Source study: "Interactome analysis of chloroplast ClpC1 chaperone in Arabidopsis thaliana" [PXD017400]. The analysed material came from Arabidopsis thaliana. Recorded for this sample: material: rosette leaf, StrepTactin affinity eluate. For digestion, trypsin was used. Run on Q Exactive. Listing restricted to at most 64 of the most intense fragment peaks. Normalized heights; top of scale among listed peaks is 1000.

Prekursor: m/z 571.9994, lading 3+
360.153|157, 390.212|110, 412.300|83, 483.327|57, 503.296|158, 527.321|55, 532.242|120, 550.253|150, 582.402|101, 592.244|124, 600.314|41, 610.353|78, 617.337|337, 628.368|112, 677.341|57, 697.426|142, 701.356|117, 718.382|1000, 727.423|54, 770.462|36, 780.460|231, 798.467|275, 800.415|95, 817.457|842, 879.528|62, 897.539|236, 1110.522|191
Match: GIKLAVDTVVTNLQSR (very high)
Mods: none; Chemical formula: C74H132N22O24; Calculated mass: 1712.9785 Da; Precursor error: -1.2 ppm; Intensity explained: 77%; Cleavages seen: 10 of 15; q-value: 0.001; Order not fixed by the main ion series: G1-L4, Q14-R16
Identified fragments:
360.153|157 [?], 390.212|110 [y3], 412.300|83 [b4], 483.327|57 [b5], 503.296|158 [y4], 527.321|55 [?], 532.242|120 [?], 550.253|150 [?], 582.402|101 [b6], 592.244|124 [?], 600.314|41 [y5-NH3], 610.353|78 [?], 617.337|337 [y5], 628.368|112 [?], 677.341|57 [?], 697.426|142 [b7], 701.356|117 [y6-NH3], 718.382|1000 [y6], 727.423|54 [?], 770.462|36 [?], 780.460|231 [b8-H2O], 798.467|275 [b8], 800.415|95 [y7-NH3], 817.457|842 [y7], 879.528|62 [b9-H2O], 897.539|236 [b9], 1110.522|191 [?]